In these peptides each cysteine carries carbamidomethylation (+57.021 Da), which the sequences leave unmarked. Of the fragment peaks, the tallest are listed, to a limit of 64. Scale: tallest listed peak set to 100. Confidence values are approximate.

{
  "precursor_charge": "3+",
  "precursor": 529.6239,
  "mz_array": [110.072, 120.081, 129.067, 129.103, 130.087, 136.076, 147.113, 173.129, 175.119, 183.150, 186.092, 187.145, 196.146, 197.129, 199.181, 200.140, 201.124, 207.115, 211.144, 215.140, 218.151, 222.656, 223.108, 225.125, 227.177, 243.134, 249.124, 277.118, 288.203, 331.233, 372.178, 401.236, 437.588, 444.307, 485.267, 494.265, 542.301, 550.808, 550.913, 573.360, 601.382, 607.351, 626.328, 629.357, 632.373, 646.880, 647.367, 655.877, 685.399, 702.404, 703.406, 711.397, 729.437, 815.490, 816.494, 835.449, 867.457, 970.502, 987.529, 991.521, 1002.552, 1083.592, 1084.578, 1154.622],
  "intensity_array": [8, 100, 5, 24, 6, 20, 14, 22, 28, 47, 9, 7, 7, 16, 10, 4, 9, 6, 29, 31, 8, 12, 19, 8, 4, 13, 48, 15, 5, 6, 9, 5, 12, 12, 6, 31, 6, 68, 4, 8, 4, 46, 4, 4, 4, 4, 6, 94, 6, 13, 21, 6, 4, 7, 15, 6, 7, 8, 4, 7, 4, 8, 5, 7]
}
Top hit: FEPLLGEELDLRR
Posterior probability: 0.99
Modified residues: none
Elemental formula: C71H115N19O22
Intensity explained: 67%
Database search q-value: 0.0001
Annotated peaks:
120.081  imm(F)
655.877  y(11)²⁺
550.808  y(9)²⁺
249.124  a(2)
183.150  int PL-CO
607.351  y(10)²⁺
215.140  int EL-CO
494.265  y(8)²⁺
211.144  int PL
175.119  y(1)
277.118  b(2)
243.134  int EL
444.307  y(3)
222.656  y(3)²⁺
437.588  y(11)³⁺
199.181  int LL-CO
372.178  int EEL
970.502  y(8)-NH3
1083.592  y(9)-NH3
225.125  int EL-H2O
542.301  y(4)-NH3
647.367  y(11)-NH3²⁺
711.397  y(12)-H2O²⁺
401.236  y(6)²⁺
227.177  int LL
987.529  y(8)

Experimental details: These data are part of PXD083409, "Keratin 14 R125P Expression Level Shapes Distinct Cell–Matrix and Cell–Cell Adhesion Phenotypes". The sample analysed here came from Homo sapiens. Sample details: material: integrin adhesion complexes from keratinocytes; time: 72 h culture; extract: DTBP-crosslinked integrin adhesion complex isolation, in-gel trypsin digestion. Protein cleavage by trypsin. Spectra from Q Exactive HF.